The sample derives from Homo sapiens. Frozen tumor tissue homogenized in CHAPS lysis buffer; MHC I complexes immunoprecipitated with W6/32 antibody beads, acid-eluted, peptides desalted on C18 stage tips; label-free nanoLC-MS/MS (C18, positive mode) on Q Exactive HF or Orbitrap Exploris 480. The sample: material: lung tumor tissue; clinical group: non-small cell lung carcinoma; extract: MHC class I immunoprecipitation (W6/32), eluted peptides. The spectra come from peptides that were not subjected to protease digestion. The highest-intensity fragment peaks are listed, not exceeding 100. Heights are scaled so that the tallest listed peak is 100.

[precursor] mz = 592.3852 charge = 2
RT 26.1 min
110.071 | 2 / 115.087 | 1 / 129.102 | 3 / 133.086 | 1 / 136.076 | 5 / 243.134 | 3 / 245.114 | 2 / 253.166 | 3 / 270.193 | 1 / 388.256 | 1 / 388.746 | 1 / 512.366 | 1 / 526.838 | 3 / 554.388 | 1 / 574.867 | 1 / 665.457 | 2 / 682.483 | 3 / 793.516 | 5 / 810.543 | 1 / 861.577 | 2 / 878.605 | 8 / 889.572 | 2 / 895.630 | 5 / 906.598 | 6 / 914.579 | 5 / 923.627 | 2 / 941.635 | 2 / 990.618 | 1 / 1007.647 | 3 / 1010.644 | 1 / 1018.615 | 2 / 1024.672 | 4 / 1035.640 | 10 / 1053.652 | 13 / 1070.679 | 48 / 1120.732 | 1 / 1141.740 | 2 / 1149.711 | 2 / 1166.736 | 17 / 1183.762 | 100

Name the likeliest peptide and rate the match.
LRKRKQLEL
P(correct): 99%

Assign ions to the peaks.
914.579 = y7 | 1070.679 = y8 +R | 270.193 = b2 +LR | 554.388 = b4 +KR | 682.483 = b5 +K | 810.543 = b6 +Q | 923.627 = b7 +L | 526.838 = b8^2+ +E | 243.134 = y2-H2O | 1053.652 = y8-NH3 | 253.166 = b2-NH3 | 665.457 = b5-NH3 | 793.516 = b6-NH3 | 906.598 = b7-NH3 | 1035.640 = b8-NH3 | 895.630 = a7 | 1183.762 = prec

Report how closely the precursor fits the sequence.
The deviation from the calculated m/z of 592.3853 is -0.2 ppm.